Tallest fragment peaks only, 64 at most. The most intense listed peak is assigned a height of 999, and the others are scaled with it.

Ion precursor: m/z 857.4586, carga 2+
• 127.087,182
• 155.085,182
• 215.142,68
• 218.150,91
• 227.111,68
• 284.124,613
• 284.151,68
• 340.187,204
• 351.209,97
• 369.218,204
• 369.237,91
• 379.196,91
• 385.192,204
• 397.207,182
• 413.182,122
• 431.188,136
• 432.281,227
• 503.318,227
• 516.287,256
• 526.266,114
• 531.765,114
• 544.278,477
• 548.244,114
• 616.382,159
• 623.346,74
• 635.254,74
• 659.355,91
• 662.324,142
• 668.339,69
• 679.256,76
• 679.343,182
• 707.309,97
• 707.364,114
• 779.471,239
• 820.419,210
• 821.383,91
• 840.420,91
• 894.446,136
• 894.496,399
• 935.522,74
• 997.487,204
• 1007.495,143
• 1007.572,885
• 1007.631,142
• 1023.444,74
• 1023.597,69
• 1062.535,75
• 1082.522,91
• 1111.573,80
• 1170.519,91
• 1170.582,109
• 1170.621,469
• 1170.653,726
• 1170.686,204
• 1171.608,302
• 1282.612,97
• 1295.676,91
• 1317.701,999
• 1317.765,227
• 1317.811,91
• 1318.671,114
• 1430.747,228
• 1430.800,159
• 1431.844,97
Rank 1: GPELFYLDYLATLAK
Certainty: very strong
Chemical formula: C83H124N16O23; Observed mass: 1712.903 Da
Peak assignments:
mz,ion
218.150,y2
432.281,y4
503.318,y5
779.471,y7
894.496,y8
1007.572,y9
1170.653,y10
1317.701,y11
659.355,y11^2
1430.800,y12
155.085,b2
284.124,b3
397.207,b4
544.278,b5
820.419,b7
1282.612,b11
379.196,b4-H2O
526.266,b5-H2O
127.087,a2
369.218,a4
516.287,a5
215.142,int. TL
340.187,int. PEL

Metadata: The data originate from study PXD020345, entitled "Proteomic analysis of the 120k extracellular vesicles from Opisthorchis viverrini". The sample comes from Opisthorchis viverrini. The sample: material: 120k extracellular vesicles from adult worm excretory/secretory products; medium: RPMI 1640 with 1% glucose; extract: intravesicular cargo proteins (sonication release); fraction: gel slice 5. Enzyme used for proteolysis: trypsin. For these measurements the instrument was TripleTOF 6600.